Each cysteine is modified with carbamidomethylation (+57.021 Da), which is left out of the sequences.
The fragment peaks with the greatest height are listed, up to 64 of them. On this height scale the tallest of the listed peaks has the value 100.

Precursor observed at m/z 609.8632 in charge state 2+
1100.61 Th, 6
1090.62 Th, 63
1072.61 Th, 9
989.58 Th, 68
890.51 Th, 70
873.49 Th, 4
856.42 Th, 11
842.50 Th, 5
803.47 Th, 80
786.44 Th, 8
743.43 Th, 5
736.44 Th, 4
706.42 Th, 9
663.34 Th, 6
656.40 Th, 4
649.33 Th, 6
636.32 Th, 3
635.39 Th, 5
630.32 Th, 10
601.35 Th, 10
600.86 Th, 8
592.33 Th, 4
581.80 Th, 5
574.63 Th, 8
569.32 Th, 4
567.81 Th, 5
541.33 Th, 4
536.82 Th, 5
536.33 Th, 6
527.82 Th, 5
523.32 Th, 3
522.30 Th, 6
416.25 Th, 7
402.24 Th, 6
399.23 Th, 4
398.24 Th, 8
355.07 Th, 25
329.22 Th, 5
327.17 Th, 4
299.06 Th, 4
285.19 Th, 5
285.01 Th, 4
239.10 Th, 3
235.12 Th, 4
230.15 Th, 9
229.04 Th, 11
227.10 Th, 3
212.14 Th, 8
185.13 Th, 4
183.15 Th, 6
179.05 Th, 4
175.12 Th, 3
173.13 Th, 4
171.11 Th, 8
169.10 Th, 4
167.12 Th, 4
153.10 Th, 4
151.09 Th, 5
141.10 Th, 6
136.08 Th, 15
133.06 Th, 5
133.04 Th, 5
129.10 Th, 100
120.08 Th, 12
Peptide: KTVSPALISRF
Posterior probability: 99%
Not ruled out: none in contention
Modifications: none
Formula: C56H95N15O15
Precursor error: -1.1 ppm
Share of listed intensity explained: 54%
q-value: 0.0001
Protein match: Cullin-associated NEDD8-dissociated protein 1 (CAND1, Q86VP6)
Organism: Homo sapiens
Order taken from the database: I8-F11
Identified fragments:
522.30	y4+
635.39	y5+
706.42	y6+
803.47	y7+
402.24	y7++
890.51	y8+
989.58	y9+
1090.62	y10+
230.15	b2+
329.22	b3+
416.25	b4+
786.44	y7-NH3+
873.49	y8-NH3+
1072.61	y10-H2O+
212.14	b2-H2O+
398.24	b4-H2O+
600.86	p-H2O++
601.35	p-NH3++
141.10	int. PA-CO
169.10	int. PA
185.13	int. AL
120.08	F immonium

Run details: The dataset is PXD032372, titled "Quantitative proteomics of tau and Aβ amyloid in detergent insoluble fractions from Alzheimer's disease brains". Sample species: Homo sapiens. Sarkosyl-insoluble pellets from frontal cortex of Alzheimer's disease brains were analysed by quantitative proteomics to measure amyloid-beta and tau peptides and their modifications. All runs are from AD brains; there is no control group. Protease used: Lys-N. Data were collected with HCD fragmentation on Orbitrap Eclipse.